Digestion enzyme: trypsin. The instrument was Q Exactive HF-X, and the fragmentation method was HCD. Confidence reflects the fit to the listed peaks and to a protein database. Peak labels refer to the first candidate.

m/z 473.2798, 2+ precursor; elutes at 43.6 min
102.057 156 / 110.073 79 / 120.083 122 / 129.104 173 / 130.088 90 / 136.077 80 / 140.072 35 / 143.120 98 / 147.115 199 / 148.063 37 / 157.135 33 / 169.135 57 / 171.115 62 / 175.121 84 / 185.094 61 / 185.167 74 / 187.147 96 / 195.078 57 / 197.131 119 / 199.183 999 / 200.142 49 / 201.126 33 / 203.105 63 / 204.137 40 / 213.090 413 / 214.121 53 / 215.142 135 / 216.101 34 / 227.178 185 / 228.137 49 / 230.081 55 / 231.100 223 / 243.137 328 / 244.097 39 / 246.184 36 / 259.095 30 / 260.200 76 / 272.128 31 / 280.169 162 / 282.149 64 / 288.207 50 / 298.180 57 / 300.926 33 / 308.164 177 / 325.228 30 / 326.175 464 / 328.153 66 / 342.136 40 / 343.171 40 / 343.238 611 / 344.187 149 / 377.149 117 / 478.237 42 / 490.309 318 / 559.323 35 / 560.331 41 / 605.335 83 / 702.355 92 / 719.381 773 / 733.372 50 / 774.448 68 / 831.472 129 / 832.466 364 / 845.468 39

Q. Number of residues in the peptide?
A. The peptide has 8 residues.

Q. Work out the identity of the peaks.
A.
147.115: y1
246.184: y2
343.238: y3
490.309: y4
605.335: y5
719.381: y6
832.466: y7
227.178: b2
129.104: y1-18
130.088: y1-17
325.228: y3-18
702.355: y6-17
199.183: a2
169.135: int(PV-28)
197.131: int(PV)
200.142: int(IN-28)
228.137: int(IN)
230.081: int(ND)
377.149: int(NDF)
120.083: imm F

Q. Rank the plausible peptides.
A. IINDFPVK
Confidence: secure